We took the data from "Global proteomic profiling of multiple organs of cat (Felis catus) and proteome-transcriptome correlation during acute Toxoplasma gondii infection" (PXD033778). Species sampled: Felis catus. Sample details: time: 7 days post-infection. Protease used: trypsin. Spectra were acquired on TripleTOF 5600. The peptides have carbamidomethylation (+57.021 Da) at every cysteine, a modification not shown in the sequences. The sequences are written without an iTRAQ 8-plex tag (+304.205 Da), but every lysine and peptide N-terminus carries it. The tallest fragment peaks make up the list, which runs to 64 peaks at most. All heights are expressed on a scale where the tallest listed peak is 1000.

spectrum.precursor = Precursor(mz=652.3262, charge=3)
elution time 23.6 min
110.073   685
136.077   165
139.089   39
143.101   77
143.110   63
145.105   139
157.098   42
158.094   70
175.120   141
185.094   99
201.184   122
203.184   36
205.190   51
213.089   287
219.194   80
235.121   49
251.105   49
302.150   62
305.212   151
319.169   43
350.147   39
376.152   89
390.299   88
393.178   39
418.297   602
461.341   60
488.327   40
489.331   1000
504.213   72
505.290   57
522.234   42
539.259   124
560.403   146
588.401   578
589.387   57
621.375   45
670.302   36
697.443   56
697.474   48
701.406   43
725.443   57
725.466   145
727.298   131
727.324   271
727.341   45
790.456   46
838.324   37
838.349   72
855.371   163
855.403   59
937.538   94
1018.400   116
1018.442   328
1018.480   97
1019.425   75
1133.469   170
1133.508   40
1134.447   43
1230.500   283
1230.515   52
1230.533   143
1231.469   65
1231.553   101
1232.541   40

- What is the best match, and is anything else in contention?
  IAVHPDYQGMGYGSR [confident]

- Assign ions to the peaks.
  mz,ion
489.331,b2
110.073,immonium H
418.297,b1
588.401,b3
1018.442,y9
213.089,internal-PD
727.324,y7
1133.469,y10
136.077,immonium Y
855.371,y8
305.212,tag ion
560.403,a3
725.466,b4
175.120,y1
539.259,y5
185.094,internal-PD-28
937.538,b6
376.152,internal-PDY
390.299,a1
838.349,y8-17
504.213,internal-PDYQ
158.094,y1-17
302.150,y3-17
461.341,a2
1230.515,y11
235.121,internal-HP
319.169,y3
522.234,y5-17
350.147,internal-HPD
670.302,y6

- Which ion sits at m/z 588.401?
  m/z 588.401 is assigned as b3, that is, the first 3 residues (IAV), charge 1+.